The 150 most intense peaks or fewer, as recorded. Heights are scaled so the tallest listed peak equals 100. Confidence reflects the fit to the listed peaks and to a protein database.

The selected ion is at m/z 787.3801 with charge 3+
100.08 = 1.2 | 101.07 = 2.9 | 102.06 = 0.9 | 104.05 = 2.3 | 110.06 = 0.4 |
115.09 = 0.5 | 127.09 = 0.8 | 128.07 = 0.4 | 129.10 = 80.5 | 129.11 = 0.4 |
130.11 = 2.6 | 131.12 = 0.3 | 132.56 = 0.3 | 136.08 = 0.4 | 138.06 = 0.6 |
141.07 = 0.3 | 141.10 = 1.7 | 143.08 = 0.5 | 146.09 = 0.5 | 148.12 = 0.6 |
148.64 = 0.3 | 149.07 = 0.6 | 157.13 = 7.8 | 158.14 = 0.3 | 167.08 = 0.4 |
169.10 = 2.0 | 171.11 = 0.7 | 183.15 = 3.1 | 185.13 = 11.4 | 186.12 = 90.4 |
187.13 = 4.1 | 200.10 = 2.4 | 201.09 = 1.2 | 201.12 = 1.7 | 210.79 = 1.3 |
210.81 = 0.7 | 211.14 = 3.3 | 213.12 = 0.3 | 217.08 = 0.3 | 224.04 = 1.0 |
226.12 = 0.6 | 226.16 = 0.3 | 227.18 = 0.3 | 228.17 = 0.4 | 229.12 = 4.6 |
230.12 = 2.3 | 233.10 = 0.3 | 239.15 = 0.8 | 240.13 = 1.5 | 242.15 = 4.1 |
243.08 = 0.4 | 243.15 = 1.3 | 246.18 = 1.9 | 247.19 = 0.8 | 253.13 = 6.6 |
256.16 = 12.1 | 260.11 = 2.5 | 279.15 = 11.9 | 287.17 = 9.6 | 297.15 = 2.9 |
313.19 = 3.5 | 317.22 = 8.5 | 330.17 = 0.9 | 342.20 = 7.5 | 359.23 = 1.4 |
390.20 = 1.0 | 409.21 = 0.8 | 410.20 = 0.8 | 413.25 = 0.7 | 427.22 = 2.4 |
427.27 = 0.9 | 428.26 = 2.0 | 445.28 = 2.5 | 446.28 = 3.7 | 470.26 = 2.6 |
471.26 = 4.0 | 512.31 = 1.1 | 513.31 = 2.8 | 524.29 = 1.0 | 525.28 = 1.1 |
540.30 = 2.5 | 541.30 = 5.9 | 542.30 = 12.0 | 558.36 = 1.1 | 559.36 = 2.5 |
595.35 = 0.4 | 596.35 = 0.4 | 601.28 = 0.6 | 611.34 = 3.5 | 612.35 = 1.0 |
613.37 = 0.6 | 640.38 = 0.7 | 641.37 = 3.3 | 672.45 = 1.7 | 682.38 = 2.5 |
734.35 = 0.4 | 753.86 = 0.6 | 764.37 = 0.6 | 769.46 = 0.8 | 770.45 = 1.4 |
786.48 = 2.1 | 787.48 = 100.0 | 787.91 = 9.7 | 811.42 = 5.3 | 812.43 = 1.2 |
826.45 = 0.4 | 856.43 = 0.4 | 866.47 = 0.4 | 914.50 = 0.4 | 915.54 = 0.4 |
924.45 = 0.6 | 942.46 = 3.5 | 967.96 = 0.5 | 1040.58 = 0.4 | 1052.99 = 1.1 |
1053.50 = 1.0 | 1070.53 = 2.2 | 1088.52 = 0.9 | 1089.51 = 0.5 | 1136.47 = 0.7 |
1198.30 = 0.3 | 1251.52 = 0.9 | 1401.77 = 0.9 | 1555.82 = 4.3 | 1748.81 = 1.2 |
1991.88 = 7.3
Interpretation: LAALGADIERVN(+0.98)DESASEQENK
P(correct): 0.45
Lower-ranked matches: LAALGADIERVNDESASEQ(+0.98)ENK [0.25]; something unlisted [0.30]
Positional isomers that this scan does not fully resolve.
Observed mass: 2359.118 Da
Labelled peaks, taking the likeliest candidate: imm. Q at 101.07, imm. E at 102.06, y1-H2O+ at 129.10, imm. R at 129.11, y1-H2O+ isotope at 130.11, a2+ at 157.13, a2+ isotope at 158.14, b2+ at 185.13, a3+ at 228.17, b3+ at 256.16, y3+ at 390.20, y6+ at 734.35, y19++ at 1052.99, y20++ at 1088.52, y10+ at 1136.47, y11+ at 1251.52, y15+ at 1748.81, y18+ at 1991.88

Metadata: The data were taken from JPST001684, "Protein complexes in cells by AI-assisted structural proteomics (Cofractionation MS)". The sample analysed here came from Bacillus subtilis subsp. subtilis str. 168. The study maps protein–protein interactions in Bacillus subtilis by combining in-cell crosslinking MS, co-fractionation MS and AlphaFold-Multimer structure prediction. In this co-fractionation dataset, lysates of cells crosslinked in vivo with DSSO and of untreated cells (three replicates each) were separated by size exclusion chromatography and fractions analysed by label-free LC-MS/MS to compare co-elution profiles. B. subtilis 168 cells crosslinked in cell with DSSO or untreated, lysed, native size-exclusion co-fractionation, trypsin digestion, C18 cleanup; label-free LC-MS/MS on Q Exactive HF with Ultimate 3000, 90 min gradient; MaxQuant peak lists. The sample: strain: 168. Digestion enzyme: trypsin.